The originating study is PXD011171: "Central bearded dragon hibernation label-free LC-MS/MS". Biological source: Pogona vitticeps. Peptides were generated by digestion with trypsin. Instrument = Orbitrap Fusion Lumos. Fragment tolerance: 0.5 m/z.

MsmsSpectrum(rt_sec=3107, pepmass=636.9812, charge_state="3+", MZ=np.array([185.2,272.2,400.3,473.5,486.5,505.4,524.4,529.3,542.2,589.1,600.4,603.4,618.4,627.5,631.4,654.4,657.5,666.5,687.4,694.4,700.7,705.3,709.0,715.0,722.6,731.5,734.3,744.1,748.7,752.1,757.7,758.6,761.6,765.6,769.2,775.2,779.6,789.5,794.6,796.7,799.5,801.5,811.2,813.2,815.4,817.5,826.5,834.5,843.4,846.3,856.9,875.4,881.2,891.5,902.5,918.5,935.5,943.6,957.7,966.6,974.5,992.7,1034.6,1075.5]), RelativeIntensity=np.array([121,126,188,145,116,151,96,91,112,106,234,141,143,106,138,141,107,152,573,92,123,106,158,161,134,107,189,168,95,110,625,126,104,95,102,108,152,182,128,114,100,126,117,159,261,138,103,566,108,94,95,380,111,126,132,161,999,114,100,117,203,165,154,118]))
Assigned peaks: y2 272.2 | y4 486.5 | y5 600.4 | y6 687.4 | y7 834.5 | y8 935.5 | y9 1034.6 | y13(2+) 769.2 | b2 185.2 | b8 875.4 | b9 974.5 | b10 1075.5 | y7-NH3 817.5 | y8-NH3 918.5
Candidate: SPMGKENMVTFSNTLPR
Conf.: near certain
Modifications: none
Molecular formula: C81H133N23O26S2
Share of listed intensity explained: 37%
Bonds covered: 9 of 16